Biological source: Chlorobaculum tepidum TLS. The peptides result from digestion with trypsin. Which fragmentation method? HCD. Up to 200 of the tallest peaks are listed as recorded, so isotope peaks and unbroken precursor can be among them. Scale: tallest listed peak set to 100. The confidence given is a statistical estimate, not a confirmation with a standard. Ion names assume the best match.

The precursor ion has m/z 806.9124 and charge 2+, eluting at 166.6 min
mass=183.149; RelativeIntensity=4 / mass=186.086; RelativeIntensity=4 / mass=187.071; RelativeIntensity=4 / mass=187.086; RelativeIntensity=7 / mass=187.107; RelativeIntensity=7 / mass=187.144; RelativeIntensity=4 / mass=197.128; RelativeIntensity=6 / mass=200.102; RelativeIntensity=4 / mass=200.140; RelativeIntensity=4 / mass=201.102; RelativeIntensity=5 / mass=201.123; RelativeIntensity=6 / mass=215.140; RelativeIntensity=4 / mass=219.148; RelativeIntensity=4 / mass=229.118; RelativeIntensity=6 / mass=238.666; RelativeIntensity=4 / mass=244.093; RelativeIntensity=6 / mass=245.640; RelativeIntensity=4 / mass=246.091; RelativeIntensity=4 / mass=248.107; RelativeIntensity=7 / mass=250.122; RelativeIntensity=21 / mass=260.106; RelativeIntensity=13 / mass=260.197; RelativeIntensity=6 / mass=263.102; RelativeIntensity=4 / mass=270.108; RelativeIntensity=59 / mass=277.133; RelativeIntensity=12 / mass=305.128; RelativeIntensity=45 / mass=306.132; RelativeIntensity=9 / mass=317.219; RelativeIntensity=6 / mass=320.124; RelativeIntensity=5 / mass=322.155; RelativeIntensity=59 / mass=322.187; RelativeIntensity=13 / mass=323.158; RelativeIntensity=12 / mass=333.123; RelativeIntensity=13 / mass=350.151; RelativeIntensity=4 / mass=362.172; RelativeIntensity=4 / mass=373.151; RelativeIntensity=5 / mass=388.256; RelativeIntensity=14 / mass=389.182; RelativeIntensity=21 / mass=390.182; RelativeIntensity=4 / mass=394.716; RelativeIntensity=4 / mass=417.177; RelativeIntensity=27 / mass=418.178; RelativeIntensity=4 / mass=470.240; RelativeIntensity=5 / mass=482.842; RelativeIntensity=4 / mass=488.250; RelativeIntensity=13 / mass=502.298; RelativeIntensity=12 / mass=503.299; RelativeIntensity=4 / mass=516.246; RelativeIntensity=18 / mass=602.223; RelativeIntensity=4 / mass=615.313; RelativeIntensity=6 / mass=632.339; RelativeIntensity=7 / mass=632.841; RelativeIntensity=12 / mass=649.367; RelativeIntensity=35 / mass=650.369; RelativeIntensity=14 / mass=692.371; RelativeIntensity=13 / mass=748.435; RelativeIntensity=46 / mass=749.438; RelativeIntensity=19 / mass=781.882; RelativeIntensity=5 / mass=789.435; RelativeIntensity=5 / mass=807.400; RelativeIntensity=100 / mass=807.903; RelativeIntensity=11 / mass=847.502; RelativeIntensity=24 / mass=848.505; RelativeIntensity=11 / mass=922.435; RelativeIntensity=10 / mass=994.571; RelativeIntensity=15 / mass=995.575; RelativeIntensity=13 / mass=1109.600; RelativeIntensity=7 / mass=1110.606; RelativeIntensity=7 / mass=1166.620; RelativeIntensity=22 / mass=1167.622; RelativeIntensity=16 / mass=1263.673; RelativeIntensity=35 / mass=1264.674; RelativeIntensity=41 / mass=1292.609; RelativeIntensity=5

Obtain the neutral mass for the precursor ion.
It comes to 1611.810 Da, via (m/z − 1.00728) × 2.

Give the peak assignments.
260.197: y2, 317.219: y3, 388.256: y4, 502.298: y5, 649.367: y6, 748.435: y7, 847.502: y8, 994.571: y9, 1109.600: y10, 1166.620: y11, 1263.673: y12, 632.339: y12 2+, 350.151: b2, 322.155: a2, 270.108: internal-PGD, 320.124: internal-GDF, 362.172: internal-DFV, 417.177: internal-PGDF, 516.246: internal-PGDFV, 615.313: internal-PGDFVV, 323.158: a2 M+1, 418.178: internal-PGDF M+1, 503.299: y5 M+1, 650.369: y6 M+1, 749.438: y7 M+1, 848.505: y8 M+1, 995.575: y9 M+1, 1110.606: y10 M+1, 1167.622: y11 M+1, 1264.674: y12 M+1

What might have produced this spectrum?
- WYPGDFVVFNAGLK [99%]

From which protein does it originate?
Ferric siderophore receptor, putative, TonB receptor family (CT1953, Q8KB41), residues 789 to 802.

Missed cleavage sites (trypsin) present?
There are none.

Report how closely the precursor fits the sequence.
That is an error of +1.0 ppm, since the calculated m/z is 806.9116.

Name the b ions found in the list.
b2.